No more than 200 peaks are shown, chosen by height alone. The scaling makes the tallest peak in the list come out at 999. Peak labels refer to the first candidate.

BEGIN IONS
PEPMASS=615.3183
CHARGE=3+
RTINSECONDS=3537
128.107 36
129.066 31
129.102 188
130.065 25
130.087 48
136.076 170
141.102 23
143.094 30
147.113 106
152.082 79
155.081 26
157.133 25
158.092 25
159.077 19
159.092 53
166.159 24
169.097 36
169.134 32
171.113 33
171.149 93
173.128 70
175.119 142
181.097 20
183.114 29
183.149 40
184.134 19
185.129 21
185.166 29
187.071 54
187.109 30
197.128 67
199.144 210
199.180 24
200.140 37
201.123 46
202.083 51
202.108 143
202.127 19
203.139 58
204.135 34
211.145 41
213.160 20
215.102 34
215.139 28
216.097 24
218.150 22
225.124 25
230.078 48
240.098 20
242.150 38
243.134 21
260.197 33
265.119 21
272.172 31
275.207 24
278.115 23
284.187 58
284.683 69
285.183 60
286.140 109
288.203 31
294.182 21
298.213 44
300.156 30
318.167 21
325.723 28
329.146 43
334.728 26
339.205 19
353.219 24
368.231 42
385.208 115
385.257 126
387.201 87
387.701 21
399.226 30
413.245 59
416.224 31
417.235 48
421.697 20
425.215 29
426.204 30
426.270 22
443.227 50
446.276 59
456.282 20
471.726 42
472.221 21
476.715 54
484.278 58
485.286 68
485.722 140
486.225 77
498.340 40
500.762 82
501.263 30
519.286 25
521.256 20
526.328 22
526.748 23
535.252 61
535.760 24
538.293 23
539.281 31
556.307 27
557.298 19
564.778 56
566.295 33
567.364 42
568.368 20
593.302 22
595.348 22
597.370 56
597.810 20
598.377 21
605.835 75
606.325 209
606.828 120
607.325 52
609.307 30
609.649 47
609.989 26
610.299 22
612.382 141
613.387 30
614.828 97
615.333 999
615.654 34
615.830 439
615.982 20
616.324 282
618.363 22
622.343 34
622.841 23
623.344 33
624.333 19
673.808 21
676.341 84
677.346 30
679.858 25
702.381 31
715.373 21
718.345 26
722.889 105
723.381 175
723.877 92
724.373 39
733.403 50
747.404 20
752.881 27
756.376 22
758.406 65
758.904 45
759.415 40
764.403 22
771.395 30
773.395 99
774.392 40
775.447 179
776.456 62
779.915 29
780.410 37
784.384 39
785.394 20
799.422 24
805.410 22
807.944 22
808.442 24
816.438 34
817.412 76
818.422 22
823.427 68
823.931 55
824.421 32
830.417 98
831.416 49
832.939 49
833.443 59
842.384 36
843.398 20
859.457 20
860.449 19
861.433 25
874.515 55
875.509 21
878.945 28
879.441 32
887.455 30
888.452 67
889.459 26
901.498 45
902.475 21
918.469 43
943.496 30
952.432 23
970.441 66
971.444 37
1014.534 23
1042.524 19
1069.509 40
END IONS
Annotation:
y1 175.119
y2 288.203
y3 385.257
y4 498.340
y5 612.382
y6 775.447
y7 874.515
y13^2+ 832.939
b6 842.384
b6^2+ 421.697
b7 970.441
b7^2+ 485.722
b8 1069.509
b8^2+ 535.252
b10^2+ 673.808
y1-NH3 158.092
y3-NH3 368.231
y13-NH3^2+ 824.421
b7-H2O 952.432
b7-H2O^2+ 476.715
b8-NH3^2+ 526.748
a1 152.082
prec-NH3^3+ 609.649
immonium Y 136.076
b7^2+ isotope 486.225
prec-NH3^3+ isotope 609.989
y5 isotope 613.387
y6 isotope 776.456
y13^2+ isotope 833.443
b7 isotope 971.444
First choice: [+42.0106]-HTRFEEQVYNIPIR
How sure: more likely than not, 65%
Could also be: something unlisted [less likely, 35%]

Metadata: Sample: Mus musculus. Recorded for this sample: strain: C57BL/6; material: jejunum enterocytes. The protease here was trypsin. Fragmented by HCD.